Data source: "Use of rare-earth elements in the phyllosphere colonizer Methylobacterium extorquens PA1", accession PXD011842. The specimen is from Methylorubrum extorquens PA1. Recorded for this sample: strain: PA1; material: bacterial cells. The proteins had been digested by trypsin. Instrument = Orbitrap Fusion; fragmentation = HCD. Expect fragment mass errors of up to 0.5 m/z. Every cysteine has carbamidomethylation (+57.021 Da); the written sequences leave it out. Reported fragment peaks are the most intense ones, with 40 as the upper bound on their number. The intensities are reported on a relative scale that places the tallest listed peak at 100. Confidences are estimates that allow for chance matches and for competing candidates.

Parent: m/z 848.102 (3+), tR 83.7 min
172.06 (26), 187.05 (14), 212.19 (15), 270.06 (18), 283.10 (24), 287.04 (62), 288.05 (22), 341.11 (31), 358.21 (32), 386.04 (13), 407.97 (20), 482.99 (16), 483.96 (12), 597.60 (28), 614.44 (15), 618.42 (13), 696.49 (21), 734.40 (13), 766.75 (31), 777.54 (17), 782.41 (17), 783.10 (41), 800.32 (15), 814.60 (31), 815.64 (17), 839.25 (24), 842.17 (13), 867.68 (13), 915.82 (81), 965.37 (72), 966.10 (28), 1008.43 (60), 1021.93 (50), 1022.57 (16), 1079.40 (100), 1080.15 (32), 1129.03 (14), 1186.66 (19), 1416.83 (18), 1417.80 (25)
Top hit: GNDVDIVFEHPGEATFPVSTLVAK, probability 90%
Calculated mass: 2541.2751 Da; Protein match: Alcohol dehydrogenase (adhA, Q49134); Residues: 300-323; Protein's organism: Methylorubrum extorquens; Measured neutral mass: 2541.284 Da
Fragment matches: 618.42: y6, 814.60: y8, 407.97: y8(2+), 1416.83: y14, 777.54: y15(2+), 915.82: y17(2+), 965.37: y18(2+), 1021.93: y19(2+), 1079.40: y20(2+), 1129.03: y21(2+), 172.06: b2, 287.04: b3, 386.04: b4, 614.44: b6, 270.06: b3-NH3, 782.41: b15-H2O(2+), 358.21: a4, 696.49: b13-H2O(2+) or b7-NH3, 815.64: y8 M+1